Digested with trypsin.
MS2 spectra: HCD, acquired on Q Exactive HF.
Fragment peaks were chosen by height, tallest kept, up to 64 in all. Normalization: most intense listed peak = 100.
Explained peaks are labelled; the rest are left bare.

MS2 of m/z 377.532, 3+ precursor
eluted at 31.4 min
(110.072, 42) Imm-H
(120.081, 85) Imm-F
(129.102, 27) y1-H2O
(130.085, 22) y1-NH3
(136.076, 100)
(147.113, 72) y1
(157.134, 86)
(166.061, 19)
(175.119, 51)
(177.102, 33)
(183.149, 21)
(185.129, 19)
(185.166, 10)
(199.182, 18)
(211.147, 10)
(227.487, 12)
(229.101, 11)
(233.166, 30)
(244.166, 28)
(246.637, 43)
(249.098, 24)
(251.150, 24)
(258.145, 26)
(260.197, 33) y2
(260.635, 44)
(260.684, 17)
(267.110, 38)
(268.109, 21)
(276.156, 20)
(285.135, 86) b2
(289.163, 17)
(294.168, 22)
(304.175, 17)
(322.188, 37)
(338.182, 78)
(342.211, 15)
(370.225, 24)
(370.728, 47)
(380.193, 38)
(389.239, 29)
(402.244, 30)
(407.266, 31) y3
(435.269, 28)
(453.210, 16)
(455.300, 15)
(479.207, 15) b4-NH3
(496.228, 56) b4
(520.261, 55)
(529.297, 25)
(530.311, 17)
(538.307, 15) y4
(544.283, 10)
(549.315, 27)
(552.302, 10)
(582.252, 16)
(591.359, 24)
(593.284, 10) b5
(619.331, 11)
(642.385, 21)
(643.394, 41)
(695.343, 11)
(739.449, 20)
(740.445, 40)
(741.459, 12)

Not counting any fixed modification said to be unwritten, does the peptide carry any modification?
Nope.

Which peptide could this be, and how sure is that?
FHPNPMFLK
Match confidence: 0.99

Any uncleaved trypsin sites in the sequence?
Missed sites: 0.

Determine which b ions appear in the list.
b2, b4 and b5.

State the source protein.
Glutathione S-transferase (GSTM1, A4IFG0), residues 203 to 211.

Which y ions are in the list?
y1, y2, y3 and y4.